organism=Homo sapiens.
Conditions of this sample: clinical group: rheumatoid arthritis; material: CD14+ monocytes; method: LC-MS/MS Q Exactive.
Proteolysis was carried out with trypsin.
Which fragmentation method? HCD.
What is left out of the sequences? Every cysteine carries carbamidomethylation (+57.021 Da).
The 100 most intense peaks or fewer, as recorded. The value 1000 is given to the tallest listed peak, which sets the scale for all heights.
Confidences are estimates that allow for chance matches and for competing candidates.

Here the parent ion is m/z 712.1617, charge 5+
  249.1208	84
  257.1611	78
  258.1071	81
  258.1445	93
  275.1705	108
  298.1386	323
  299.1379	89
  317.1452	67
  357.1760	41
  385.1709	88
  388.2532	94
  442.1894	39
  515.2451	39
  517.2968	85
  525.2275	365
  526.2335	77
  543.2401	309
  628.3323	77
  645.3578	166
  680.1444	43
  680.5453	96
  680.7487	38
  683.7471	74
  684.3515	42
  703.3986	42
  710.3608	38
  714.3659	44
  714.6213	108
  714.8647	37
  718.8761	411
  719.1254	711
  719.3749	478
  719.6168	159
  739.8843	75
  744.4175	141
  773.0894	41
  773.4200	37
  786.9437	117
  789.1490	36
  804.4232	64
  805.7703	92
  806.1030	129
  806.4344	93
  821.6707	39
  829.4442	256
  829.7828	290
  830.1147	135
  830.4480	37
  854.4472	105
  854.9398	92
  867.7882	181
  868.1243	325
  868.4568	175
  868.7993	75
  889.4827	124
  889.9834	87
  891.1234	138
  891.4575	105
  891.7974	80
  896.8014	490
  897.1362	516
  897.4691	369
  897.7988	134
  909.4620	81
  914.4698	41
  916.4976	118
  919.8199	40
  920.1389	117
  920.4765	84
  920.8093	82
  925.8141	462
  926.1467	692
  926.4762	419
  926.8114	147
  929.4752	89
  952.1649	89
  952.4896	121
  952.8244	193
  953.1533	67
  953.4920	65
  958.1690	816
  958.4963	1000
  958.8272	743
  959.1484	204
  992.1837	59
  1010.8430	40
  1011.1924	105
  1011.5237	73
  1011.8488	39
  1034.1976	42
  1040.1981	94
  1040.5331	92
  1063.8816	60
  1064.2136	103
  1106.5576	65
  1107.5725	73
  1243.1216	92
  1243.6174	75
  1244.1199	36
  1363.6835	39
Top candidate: AAPEASGTPSSDAVSRLEEEMRKLQATVQELQK
Estimated confidence: 99%
PTMs: none | Explained intensity: 60% | Backbone bonds with an ion: 16 of 32 | Source protein: Coronin-1A (CORO1A, P31146) | Location: 417-449 | Species: Homo sapiens | Neutral mass: 3555.772 Da
Labelled peaks:
257.1611	y2-H2O
258.1445	y2-NH3
275.1705	y2
298.1386	int. APE
317.1452	int. ASGT
357.1760	int. VQE
385.1709	int. PEAS
388.2532	y3
442.1894	int. PEASG
517.2968	y4
543.2401	int. PEASGT
628.3323	y5-NH3
645.3578	y5
683.7471	y31^5
744.4175	y6
786.9437	y13++
805.7703	y20+++
806.1030	y20+++ M+1
806.4344	y20+++ M+2
829.4442	y21+++
829.7828	y21+++ M+1
830.1147	y21+++ M+2
830.4480	y21+++ M+3
867.7882	y22+++
868.1243	y22+++ M+1
868.4568	y22+++ M+2
896.8014	y23+++
897.1362	y23+++ M+1
897.4691	y23+++ M+2
897.7988	y23+++ M+3
916.4976	y8
925.8141	y24+++
926.1467	y24+++ M+1
926.4762	y24+++ M+2
926.8114	y24+++ M+3
958.1690	y25+++
958.4963	y25+++ M+1
958.8272	y25+++ M+2
1010.8430	y27+++
1106.5576	y30+++